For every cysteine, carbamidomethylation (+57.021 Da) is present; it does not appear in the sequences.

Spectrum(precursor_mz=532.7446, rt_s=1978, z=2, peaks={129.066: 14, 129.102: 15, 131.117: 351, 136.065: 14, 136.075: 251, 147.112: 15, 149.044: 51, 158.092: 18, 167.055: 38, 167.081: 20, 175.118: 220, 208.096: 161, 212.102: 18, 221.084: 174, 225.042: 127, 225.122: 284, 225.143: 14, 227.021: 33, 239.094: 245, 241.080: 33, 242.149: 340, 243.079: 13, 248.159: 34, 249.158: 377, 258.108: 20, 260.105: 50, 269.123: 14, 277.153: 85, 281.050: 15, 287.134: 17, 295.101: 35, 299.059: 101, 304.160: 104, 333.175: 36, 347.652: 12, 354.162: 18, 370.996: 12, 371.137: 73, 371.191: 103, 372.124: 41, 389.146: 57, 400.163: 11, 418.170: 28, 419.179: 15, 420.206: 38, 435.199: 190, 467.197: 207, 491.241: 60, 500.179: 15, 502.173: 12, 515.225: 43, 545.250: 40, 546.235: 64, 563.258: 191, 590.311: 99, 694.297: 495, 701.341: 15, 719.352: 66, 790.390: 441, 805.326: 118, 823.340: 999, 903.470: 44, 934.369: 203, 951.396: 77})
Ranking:
- LQEMQMER: 99%
Molecular formula: C42H73N13O15S2 | Calculated monoisotopic mass: 1063.4791 Da | Share of listed intensity explained: 55% | From protein: Coiled-coil domain-containing protein 158 (CCDC158, Q5M9N0) | Location: 119-126 | Protein's organism: Homo sapiens | Measured neutral mass: 1063.475 Da | Stretches of unproven order: none
Explained peaks: 823.340 (y6) | 694.297 (y5) | 242.149 (b2) | 225.122 (b2-17) | 175.118 (y1) | 467.197 (y7-18(2+)) | 934.369 (y7-17) | 563.258 (y4) | 435.199 (y3) | 805.326 (y6-18) | 304.160 (y2) | 371.191 (b3) | 951.396 (y7) | 371.137 (int(QEM-18)) | 546.235 (y4-17) | 389.146 (int(QEM)) | 260.105 (int(MQ)) | 545.250 (y4-18) | 418.170 (y3-17) | 258.108 (int(QE)) | 158.092 (y1-17) | 354.162 (b3-17) | 287.134 (y2-17) | 347.652 (y5(2+))

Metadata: The specimen is from Homo sapiens. The digestion used trypsin. Ions fragmented via HCD.